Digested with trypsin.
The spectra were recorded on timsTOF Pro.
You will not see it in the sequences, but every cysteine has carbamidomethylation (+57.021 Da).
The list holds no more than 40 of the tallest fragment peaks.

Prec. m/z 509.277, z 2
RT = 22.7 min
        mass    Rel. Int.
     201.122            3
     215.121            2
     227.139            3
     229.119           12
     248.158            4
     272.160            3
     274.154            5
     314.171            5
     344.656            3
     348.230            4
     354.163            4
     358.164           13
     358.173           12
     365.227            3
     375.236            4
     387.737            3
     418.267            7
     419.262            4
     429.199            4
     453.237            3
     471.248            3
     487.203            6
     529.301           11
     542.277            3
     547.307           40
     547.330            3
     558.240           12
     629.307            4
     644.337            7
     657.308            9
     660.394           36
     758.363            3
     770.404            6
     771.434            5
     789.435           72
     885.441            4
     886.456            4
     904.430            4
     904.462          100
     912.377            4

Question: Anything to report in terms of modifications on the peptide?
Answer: No modifications to list.

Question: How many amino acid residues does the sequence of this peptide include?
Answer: Residue count: 9.

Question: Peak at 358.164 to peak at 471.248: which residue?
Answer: The gap amounts to 113.084; the matching residue is leucine or isoleucine (L/I) at residue mass 113.084.

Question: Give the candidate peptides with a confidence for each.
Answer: IDEIEAVTK
Confidence in the match: very high

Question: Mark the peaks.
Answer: 201.122 a2, 229.119 b2, 248.158 y2, 272.160 internal AVT, 274.154 y5 2+, 314.171 internal IEA, 358.164 b3, 418.267 y4, 453.237 b4-H2O, 471.248 b4, 487.203 internal DEIE, 529.301 y5-H2O, 547.307 y5, 660.394 y6, 770.404 b7, 771.434 y7-H2O, 789.435 y7, 886.456 y8-H2O, 904.462 y8

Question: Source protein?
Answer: Adenylosuccinate lyase (purB, Q57DQ7), residues 62 to 70.